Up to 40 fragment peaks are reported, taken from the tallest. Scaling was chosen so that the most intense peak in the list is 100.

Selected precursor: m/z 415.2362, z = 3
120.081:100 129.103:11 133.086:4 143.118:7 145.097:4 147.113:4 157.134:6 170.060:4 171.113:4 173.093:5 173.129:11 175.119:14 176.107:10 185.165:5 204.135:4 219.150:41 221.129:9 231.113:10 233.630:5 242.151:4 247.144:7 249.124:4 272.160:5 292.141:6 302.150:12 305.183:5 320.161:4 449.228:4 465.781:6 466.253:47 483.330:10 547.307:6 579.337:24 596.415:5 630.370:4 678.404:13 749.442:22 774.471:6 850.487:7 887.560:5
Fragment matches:
y(1) +R 175.12
y(3) +PH(cam) 466.25
y(3)^2 233.63
y(4) +L 579.34
y(5) +V 678.40
y(6) +A 749.44
y(7) +T 850.49
b(2) +FV 247.14
y(3)-17 449.23
a(2) 219.15
AV-28 internal 143.12
TA-28 internal 145.10
AV internal 171.11
TA internal 173.09
FT-28 internal 221.13
FT-18 internal 231.11
FT internal 249.12
TAV internal 272.16
PH(cam) internal 292.14
FTA-18 internal 302.15
FTA internal 320.16
imm(F) 120.08
ID: FVFTAVLPH(cam)R
Estimated confidence: favoured, 75%
Could also be: none close

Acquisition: The sample derives from Trypanosoma brucei. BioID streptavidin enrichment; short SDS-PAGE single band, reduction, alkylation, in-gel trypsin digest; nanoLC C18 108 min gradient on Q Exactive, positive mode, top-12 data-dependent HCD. Sample conditions: material: cells; time: bloodstream form. The enzyme used for digestion was trypsin. The data come from Q Exactive. These are deconvoluted peaks, so an ion of higher charge, the precursor included, can appear at its 1+ m/z.